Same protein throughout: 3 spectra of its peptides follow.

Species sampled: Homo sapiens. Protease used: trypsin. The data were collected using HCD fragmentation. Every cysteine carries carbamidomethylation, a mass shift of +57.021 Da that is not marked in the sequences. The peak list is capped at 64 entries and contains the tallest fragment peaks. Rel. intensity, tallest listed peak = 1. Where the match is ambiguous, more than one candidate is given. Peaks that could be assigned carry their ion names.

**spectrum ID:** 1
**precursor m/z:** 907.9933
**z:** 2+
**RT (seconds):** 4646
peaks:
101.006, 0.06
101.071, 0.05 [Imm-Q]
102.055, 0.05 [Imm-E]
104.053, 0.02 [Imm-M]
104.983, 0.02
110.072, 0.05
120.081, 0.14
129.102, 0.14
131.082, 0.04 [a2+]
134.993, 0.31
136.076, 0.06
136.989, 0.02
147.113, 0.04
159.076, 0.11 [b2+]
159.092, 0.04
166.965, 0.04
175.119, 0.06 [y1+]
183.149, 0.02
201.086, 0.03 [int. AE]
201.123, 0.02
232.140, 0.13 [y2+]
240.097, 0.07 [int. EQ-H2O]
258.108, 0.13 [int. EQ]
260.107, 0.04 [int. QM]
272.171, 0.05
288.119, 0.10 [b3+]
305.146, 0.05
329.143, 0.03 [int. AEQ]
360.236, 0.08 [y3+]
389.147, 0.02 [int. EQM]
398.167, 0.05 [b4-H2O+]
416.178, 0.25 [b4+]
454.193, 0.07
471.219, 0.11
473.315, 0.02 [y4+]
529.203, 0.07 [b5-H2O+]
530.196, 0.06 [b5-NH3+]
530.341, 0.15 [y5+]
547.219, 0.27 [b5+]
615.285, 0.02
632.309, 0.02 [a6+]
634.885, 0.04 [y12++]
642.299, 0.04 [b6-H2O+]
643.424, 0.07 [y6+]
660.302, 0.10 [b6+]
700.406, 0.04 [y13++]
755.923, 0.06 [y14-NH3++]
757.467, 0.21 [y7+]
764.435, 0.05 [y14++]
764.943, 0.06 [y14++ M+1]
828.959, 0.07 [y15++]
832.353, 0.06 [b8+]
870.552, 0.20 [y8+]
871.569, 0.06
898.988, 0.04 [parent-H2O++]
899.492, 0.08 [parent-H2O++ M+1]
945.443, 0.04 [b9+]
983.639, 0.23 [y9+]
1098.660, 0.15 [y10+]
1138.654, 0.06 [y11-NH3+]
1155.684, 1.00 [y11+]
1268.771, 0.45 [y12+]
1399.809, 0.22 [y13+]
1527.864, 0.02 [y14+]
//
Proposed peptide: SAEQMIGDIINLGLKGR
Confidence in the match: 99%

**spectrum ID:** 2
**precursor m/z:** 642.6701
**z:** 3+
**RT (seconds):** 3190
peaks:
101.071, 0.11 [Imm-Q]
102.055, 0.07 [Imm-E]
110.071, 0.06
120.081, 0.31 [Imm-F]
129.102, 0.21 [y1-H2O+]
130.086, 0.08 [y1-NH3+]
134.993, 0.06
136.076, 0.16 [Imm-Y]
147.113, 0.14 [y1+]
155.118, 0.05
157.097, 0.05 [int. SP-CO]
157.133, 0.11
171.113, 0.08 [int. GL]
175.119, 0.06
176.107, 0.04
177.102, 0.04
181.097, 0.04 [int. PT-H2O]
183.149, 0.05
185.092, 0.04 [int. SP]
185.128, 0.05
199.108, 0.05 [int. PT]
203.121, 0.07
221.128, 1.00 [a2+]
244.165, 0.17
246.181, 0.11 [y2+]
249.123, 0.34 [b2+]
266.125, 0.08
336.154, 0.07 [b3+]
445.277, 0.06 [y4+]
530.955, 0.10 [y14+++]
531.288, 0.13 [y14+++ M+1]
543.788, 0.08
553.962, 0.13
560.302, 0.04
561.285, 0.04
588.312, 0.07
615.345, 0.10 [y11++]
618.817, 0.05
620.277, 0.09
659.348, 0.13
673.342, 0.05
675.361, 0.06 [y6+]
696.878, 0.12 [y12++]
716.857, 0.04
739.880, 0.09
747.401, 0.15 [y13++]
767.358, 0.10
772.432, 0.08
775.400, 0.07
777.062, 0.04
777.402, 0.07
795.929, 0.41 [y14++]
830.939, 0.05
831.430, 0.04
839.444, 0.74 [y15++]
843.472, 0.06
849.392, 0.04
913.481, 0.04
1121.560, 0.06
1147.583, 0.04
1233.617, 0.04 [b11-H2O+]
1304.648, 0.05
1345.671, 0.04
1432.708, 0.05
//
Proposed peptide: TFSPTYGLLRN(deam)TEAQVK
Confidence in the match: 98%

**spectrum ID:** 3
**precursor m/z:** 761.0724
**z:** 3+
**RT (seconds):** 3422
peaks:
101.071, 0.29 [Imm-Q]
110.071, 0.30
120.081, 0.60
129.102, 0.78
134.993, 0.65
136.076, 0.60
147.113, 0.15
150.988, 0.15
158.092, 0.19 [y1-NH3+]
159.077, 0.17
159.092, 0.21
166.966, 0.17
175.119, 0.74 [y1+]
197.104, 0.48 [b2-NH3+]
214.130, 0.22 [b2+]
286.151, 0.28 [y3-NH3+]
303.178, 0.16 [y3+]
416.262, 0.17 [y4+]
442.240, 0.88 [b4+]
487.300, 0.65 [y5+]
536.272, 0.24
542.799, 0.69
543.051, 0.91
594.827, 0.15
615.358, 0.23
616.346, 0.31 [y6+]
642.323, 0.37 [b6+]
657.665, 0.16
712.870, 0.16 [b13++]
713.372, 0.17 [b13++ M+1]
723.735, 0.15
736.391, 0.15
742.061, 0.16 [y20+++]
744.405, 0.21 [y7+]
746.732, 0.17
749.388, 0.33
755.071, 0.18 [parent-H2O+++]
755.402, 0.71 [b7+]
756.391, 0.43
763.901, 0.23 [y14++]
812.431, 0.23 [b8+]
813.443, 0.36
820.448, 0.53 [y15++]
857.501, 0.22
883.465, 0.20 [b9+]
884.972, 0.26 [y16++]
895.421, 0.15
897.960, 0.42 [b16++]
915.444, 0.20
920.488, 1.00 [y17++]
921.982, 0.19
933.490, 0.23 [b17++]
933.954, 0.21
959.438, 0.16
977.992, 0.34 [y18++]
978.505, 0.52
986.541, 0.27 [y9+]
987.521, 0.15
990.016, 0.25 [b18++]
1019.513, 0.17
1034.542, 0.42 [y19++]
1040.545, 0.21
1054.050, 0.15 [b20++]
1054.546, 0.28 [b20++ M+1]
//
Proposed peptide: GRLDAELGAQQRELQEALGAR
Confidence in the match: 99%

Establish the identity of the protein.
Synemin (SYNM, O15061).